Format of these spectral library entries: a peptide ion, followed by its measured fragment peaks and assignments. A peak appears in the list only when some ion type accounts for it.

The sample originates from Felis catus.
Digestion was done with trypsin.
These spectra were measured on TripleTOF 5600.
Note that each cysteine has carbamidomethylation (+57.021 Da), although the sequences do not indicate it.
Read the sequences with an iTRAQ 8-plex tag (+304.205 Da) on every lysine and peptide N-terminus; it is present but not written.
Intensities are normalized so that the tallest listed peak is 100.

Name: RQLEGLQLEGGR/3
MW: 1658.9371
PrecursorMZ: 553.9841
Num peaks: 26
101.072 14 immonium Q
112.088 11 immonium R-NH3
158.093 32 y1-NH3
175.120 41 y1
215.115 9 y2-NH3
231.160 13 b1(2+)
272.137 13 y3-NH3
289.164 47 y3
305.213 16 intact tag
401.173 9 y4-NH3
418.208 27 y4
444.763 22 b5(2+)
501.304 14 b6(2+)
531.291 39 y5
565.334 20 b7(2+)
572.340 30 b2-NH3
642.327 15 y6-NH3
659.351 18 y6
674.467 12 a3
803.504 14 a4
829.450 26 y8
831.513 16 b4
888.521 19 b5
1001.596 12 b6
1129.646 10 b7
1659.942 100 prec
Match probability: 99%

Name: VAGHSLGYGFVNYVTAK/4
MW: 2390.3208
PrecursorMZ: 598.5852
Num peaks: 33
110.073 21 immonium H
136.077 100 immonium Y
173.128 4 internal SL-CO
201.124 6 internal SL
214.119 7 internal VN
221.093 5 internal GY
305.212 15 intact tag
376.282 5 a1
404.280 29 b1
451.317 60 y1
475.310 12 b2
522.354 32 y2
532.336 32 b3
623.399 69 y3
641.402 10 a4
669.401 17 b4
722.469 10 y4
728.433 9 a5
738.419 18 b5-H2O
756.431 37 b5
841.516 7 a6
851.501 12 b6-H2O
869.517 11 b6
908.521 5 b7-H2O
926.535 47 b7
1061.602 20 a8
1089.594 19 b8
1128.611 7 b9-H2O
1146.616 75 b9
1265.694 38 a10
1293.686 32 b10
1392.766 9 b11
1506.797 9 b12
Match probability: 99%

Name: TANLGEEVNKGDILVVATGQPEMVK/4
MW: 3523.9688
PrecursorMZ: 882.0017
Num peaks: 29
159.077 8 internal TG
173.093 10 internal AT
199.108 19 internal PE-CO
227.103 39 internal PE
287.137 13 internal TGQ
358.145 23 internal PEM
406.258 15 b1
451.317 100 y1
477.292 12 b2
550.388 46 y2
591.344 24 b3
681.422 60 y3
704.424 27 b4
761.444 19 b5
810.476 18 y4
832.983 11 b10(2+)
890.477 21 b6
907.524 32 y5
1017.566 13 y6-H2O
1019.521 25 b7
1081.611 24 b15(2+)
1092.615 7 y7
1118.586 9 b8
1664.928 10 b10
1819.959 12 b12-NH3
1836.998 73 b12
1950.060 61 b13
2063.163 69 b14
2332.333 10 b17
Match probability: 99%

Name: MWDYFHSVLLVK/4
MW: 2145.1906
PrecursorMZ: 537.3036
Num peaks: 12
110.074 100 immonium H
136.076 33 immonium Y
159.090 17 immonium W
436.258 24 b1
451.320 99 y1
550.392 28 y2
737.352 49 b3
900.431 53 b4
1047.486 22 b5
1184.548 19 b6
1253.549 30 b7-H2O
1352.654 24 b8-H2O
Match probability: 99%

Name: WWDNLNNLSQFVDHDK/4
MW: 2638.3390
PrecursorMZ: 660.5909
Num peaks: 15
110.072 100 immonium H
159.093 50 immonium W
363.167 15 internal SQF
451.321 90 y1
491.288 79 b1
566.353 25 y2
640.336 19 y8(2+)
677.362 14 b2
703.399 23 y3
792.398 43 b3
818.438 27 y4
906.450 34 b4
917.495 16 y5
1019.516 15 b5
1392.717 19 y9
Match probability: 99%

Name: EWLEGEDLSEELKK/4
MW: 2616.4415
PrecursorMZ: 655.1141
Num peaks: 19
217.083 10 internal SE
305.210 22 intact tag
346.124 7 internal SEE
434.253 100 b1
451.316 52 y1
592.341 29 a2
620.327 82 b2
705.422 8 a3
733.412 29 b3
785.474 6 y8(2+)
862.456 17 b4
883.612 11 y2
996.691 7 y3
1048.516 6 b6
1125.729 8 y4
1163.549 19 b7
1254.785 7 y5
1341.826 22 y6
1454.899 6 y7
Match probability: 99%